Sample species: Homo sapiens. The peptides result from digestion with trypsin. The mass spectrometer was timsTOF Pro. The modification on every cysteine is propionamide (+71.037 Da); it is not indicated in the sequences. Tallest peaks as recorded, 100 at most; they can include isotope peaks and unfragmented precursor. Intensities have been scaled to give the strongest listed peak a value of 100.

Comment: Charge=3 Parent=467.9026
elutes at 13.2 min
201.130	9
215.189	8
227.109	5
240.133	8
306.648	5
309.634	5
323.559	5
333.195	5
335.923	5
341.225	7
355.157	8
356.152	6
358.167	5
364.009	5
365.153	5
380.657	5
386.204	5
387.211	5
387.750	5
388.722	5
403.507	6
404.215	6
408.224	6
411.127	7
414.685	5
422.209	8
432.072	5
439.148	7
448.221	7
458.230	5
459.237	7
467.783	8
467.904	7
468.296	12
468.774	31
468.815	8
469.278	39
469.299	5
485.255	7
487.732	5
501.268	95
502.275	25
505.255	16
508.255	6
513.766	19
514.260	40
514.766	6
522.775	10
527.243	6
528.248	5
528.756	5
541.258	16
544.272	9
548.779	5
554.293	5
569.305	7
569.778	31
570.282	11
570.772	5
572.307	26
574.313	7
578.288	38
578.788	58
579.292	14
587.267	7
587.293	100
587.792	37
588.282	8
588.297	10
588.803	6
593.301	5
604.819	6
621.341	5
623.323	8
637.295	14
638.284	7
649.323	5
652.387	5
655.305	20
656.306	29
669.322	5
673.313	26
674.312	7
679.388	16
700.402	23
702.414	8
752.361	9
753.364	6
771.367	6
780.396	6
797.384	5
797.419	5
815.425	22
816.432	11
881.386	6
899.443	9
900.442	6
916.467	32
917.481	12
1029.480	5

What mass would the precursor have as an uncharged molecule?
The value is 1400.686 Da, the product of (m/z − 1.00728) and 3.

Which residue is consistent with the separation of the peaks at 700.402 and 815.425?
The residue matching the gap of 115.023 is aspartate (D), residue mass 115.027.

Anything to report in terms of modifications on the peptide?
No modifications to list.

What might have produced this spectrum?
DLEQTDKAPEQK - very strong

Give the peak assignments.
358.17: b_3
386.20: y_3-18
404.22: y_3
408.22: y_7^2
467.90: prec^3
501.27: y_4
502.28: y_4 iso1
513.77: y_9-18^2
514.26: y_9-17^2
514.77: y_9-17^2 iso1
522.78: y_9^2
554.29: y_5-18
572.31: y_5
578.29: y_10-18^2
578.79: y_10-17^2
579.29: y_10-17^2 iso1
587.27: b_5
587.29: y_10^2
587.79: y_10^2 iso1
588.30: y_10^2 iso2
588.80: y_10^2 iso3
700.40: y_6
797.42: y_7-18
815.43: y_7
816.43: y_7 iso1
899.44: y_8-17
900.44: y_8-17 iso1
916.47: y_8

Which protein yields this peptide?
Microtubule-associated protein 1A (MAP1A, P78559), residues 1522 to 1533.

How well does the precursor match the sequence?
By calculation the m/z is 467.9001, which means an error of +5.4 ppm.